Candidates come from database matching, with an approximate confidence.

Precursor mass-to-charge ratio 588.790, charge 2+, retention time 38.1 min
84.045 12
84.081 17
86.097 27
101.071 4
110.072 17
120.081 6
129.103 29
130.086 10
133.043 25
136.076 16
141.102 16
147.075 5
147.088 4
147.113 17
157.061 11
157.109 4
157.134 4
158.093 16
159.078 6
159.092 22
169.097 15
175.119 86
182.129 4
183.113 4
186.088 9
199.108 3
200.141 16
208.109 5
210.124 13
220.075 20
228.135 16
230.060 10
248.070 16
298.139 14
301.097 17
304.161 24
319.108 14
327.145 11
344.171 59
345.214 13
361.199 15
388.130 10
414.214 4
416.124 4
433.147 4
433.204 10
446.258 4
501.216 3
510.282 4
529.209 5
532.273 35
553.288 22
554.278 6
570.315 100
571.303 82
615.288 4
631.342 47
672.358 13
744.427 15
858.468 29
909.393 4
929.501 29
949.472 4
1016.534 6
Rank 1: C(cam)SANLVVEER, 0.99
Bond coverage: 9 of 9
Neutral mass: 1175.565 Da
Ions assigned:
y1+: 175.119
y2+: 304.161
y3+: 433.204
y4+: 532.273
y5+: 631.342
y6+: 744.427
y7+: 858.468
y8+: 929.501
y9+: 1016.534
b2+: 248.070
b3+: 319.108
b4+: 433.147
y1-H2O+: 157.109
y1-NH3+: 158.093
b2-H2O+: 230.060
b3-H2O+: 301.097
b4-NH3+: 416.124
b5-NH3+: 529.209
a1+: 133.043
a2+: 220.075
imm(E-H2O): 84.045
imm(L/I): 86.097

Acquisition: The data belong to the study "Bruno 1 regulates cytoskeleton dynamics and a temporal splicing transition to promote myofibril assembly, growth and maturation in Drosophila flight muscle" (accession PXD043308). This one is from Drosophila melanogaster. The sample: material: flight muscle. The sample was digested using trypsin. Fragmentation by HCD; spectra measured on Q Exactive HF.